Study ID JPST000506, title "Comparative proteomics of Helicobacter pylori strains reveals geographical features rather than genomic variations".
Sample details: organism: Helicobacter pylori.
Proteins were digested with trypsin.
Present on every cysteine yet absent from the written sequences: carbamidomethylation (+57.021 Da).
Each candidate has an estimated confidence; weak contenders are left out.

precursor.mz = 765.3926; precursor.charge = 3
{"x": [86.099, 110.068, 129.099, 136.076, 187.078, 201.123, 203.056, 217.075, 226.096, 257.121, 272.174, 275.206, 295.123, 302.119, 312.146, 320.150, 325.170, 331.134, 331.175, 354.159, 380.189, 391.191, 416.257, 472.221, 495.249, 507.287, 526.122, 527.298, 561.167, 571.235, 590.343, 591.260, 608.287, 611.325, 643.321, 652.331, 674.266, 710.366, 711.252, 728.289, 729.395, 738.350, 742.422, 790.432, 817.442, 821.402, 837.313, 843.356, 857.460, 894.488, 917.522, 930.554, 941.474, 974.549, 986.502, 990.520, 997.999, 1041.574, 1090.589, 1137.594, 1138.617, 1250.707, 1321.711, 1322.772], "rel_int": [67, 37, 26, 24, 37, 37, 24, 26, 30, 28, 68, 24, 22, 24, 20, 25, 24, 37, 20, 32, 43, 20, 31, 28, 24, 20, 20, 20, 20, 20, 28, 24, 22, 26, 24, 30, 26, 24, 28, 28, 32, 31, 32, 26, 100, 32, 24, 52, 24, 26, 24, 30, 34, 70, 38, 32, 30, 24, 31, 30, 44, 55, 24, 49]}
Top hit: LWDSDNEIALYGVLDSLDKK [probable, 90%]
Modified residues: none; Elemental formula: C103H160N24O35; Calculated monoisotopic mass: 2293.1478 Da; Precursor error: +3.6 ppm; Explained intensity: 22%; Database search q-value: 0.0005; Measured neutral mass: 2293.156 Da
Identified fragments: imm L/I (86.099), imm Y (136.076), a2 (272.174), y2 (275.206), y5 (590.343), y8 (917.522), y9 (974.549), y18^2 (997.999), y10 (1137.594), y11 (1250.707), y12 (1321.711)